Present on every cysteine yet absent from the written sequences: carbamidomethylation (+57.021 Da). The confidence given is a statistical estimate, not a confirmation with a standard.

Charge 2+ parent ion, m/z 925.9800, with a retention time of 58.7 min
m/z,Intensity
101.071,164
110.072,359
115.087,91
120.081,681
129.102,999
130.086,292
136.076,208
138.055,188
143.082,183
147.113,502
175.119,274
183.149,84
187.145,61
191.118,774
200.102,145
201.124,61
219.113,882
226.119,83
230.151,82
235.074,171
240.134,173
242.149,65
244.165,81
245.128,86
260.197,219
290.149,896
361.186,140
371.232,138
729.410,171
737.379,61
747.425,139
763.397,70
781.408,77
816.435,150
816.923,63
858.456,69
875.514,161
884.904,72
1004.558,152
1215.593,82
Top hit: AFAAQEDLEKTKEELK via the M+1 peak
Estimated confidence: 85%
Other contenders: AFAAQ(+0.98)EDLEKTKEELK (prob. 5%)
A deamidated peptide is hard to tell from a heavier isotope of the unmodified one.
Modifications: none; Explained intensity: 73%; Source protein: Radixin (RDX, P35241); Location: 449-464; Order not fixed by the main ion series: A1-F2, Q5-L8, T11-E14
Assigned peaks (first sequence):
- 101.071: immonium Q
- 115.087: internal AA-28
- 120.081: immonium F
- 129.102: y1-18
- 130.086: y1-17
- 143.082: internal AA
- 147.113: y1
- 191.118: a2
- 200.102: internal AQ
- 219.113: b2
- 230.151: internal KT
- 260.197: y2
- 290.149: b3
- 361.186: b4
- 371.232: y3-18
- 729.410: y6-18
- 747.425: y6
- 875.514: y7
- 1004.558: y8

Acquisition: The sample under study is from Homo sapiens. Recorded for this sample: material: primary fibroblasts; treatment: interleukin 1-beta; extract: cytoplasmic fraction; method: Q Exactive, data-dependent, label-free. Protease for the digest: trypsin. The spectra were recorded with HCD fragmentation.